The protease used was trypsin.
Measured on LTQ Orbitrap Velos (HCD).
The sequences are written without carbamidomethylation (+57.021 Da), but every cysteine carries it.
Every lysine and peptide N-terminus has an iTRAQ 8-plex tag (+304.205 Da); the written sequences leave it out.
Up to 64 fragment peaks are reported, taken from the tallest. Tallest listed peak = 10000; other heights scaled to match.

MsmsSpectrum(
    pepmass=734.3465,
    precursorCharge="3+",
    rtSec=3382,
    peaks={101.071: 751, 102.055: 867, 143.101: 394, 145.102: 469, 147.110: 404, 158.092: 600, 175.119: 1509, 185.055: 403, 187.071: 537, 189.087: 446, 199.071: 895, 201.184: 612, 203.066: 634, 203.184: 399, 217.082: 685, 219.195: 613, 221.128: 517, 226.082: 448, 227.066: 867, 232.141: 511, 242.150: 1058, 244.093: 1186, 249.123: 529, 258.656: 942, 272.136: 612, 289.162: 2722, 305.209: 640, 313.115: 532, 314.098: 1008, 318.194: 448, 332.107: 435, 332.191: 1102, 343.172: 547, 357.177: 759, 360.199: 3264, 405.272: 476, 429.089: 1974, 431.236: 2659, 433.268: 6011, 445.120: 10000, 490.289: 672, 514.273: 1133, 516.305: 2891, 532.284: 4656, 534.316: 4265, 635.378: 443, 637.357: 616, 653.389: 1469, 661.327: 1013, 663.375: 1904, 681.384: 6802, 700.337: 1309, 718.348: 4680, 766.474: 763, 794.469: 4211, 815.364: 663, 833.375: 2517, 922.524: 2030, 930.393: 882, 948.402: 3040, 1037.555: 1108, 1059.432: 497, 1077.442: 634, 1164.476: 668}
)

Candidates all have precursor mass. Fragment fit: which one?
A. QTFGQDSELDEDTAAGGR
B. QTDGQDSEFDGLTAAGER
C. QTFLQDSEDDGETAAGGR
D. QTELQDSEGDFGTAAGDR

It's C: QTFLQDSEDDGETAAGGR. Per candidate, the matched b and y ions number 9 for A, 3 for B, 18 for C and 4 for D.

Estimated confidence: near certain, 99%
Labelled peaks:
y(1)+ 175.119
y(2)+ 232.141
y(3)+ 289.162
y(4)+ 360.199
y(5)+ 431.236
y(6)+ 532.284
y(7)+ 661.327
y(8)+ 718.348
y(9)+ 833.375
y(10)+ 948.402
y(11)+ 1077.442
y(12)+ 1164.476
b(1)+ 433.268
b(2)+ 534.316
b(3)+ 681.384
b(4)+ 794.469
b(5)+ 922.524
b(6)+ 1037.555
y(1)-NH3+ 158.092
y(3)-NH3+ 272.136
y(4)-NH3+ 343.172
y(6)-H2O+ 514.273
y(8)-H2O+ 700.337
y(9)-H2O+ 815.364
y(10)-H2O+ 930.393
y(11)-H2O+ 1059.432
b(2)-H2O+ 516.305
b(3)-H2O+ 663.375
a(1)+ 405.272
a(3)+ 653.389
a(4)+ 766.474
internal-DS-H2O 185.055
internal-GE 187.071
internal-SE-CO 189.087
internal-SE-H2O 199.071
internal-DS 203.066
internal-SE 217.082
internal-TF-CO 221.128
internal-LQ 242.150
internal-QD 244.093
internal-TF 249.123
internal-DSE-H2O 314.098
internal-DSE 332.107
internal-LQD 357.177
imm. Q 101.071
imm. E 102.055
cleaved tag 305.209